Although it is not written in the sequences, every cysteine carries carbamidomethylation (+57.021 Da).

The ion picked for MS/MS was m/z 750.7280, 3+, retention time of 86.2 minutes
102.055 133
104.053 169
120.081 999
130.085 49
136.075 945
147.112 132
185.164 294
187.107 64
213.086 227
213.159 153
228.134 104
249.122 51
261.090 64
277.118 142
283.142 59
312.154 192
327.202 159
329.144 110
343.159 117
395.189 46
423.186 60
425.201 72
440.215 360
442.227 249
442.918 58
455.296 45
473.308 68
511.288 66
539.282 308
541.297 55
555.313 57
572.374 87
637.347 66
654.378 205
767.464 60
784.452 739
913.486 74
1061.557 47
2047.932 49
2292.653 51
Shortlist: {"LVIDNVLMEYFEPDVQVVK": "very high"}
Modified residues: none | Formula: C104H164N22O31S | Mass error: -1.4 ppm | Explained intensity: 91% | Bonds covered: 9 of 18 | Protein match: SSD domain-containing protein (HMPREF9195_00401, A0AA87NNA2) | Position in protein: 436-454 | Precursor neutral mass: 2249.162 Da
Fragment ions:
m/z 102.055: Imm-E
m/z 104.053: Imm-M
m/z 120.081: Imm-F
m/z 130.085: y(1)-NH3
m/z 136.075: Imm-Y
m/z 147.112: y(1)
m/z 185.164: a(2)
m/z 213.086: int. PD
m/z 213.159: b(2)
m/z 228.134: int. VQ
m/z 249.122: int. FE-CO
m/z 261.090: int. ME
m/z 277.118: int. FE
m/z 312.154: int. PDV
m/z 327.202: int. NVL
m/z 329.144: int. DNV
m/z 343.159: int. IDN
m/z 440.215: int. PDVQ
m/z 442.227: int. VIDN
m/z 455.296: y(4)-H2O
m/z 473.308: y(4)
m/z 539.282: int. PDVQV
m/z 555.313: b(5)
m/z 572.374: y(5)
m/z 637.347: b(6)-NH3
m/z 654.378: b(6)
m/z 767.464: b(7)
m/z 784.452: y(7)
m/z 913.486: y(8)

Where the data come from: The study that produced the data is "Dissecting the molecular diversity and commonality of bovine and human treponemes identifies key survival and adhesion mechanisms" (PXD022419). Sample conditions: material: cell pellet. The digestion used trypsin. Analysis was carried out on Q Exactive.